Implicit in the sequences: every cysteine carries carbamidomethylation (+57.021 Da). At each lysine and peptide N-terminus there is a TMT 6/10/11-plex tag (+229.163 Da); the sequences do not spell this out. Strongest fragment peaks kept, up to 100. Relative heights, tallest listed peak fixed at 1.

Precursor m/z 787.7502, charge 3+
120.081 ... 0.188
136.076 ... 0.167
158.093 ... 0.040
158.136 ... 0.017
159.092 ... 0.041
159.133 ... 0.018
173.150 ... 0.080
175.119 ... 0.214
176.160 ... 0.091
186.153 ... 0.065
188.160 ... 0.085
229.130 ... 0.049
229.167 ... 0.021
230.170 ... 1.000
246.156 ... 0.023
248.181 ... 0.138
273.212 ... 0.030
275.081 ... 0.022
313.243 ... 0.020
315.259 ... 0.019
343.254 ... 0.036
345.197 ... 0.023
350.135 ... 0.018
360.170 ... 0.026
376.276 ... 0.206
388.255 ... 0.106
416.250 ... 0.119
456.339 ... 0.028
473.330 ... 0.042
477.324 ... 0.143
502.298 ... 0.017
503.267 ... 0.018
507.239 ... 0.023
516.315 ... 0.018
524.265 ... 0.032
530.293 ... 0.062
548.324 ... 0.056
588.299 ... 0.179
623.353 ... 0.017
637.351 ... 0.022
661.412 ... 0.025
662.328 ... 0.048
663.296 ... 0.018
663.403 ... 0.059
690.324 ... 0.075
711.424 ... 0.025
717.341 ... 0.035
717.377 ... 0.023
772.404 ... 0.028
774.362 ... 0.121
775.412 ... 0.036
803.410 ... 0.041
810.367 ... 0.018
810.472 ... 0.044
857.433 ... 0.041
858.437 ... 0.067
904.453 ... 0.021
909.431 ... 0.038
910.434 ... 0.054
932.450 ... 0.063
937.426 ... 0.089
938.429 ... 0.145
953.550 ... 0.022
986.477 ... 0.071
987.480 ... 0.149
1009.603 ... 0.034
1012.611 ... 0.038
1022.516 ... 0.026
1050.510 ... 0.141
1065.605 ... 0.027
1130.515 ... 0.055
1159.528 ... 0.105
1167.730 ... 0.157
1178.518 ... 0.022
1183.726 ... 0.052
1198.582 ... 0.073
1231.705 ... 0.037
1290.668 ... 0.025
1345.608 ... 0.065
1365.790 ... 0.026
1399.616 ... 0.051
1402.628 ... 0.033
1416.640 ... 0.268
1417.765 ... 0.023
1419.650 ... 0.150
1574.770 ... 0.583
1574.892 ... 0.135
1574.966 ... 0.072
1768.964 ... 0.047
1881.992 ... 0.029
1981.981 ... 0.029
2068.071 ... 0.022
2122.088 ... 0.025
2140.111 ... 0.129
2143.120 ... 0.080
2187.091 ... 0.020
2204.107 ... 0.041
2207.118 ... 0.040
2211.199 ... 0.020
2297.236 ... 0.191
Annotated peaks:
376.276: y1
477.324: y2
663.403: y3
810.472: y4
1167.730: y5
416.250: b1
530.293: b2
690.324: b3
803.410: b4
932.450: b5
1365.790: y7-CH4SO
1881.992: y11-CH4SO
1130.515: b7-CH4SO
388.255: a1
502.298: a2
662.328: a3
775.412: a4
904.453: a5
120.081: imm(F)
159.092: imm(W)
230.170: cleaved tag
Shortlist:
  WNCIEM[Oxidation]DKFWTK (very strong, 99%)
Modified residues: oxidation on M6; Calculated monoisotopic mass: 2360.2266 Da; Precursor error: +0.9 ppm; Matched intensity: 33%; Measured neutral mass: 2360.229 Da; Order not fixed by the main ion series: M6-D7

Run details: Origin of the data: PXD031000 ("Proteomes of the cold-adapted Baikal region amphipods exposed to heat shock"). The sample was digested using trypsin. MS instrument: Q Exactive. Where isotope peaks gave a fragment's charge, it was converted to its singly charged m/z.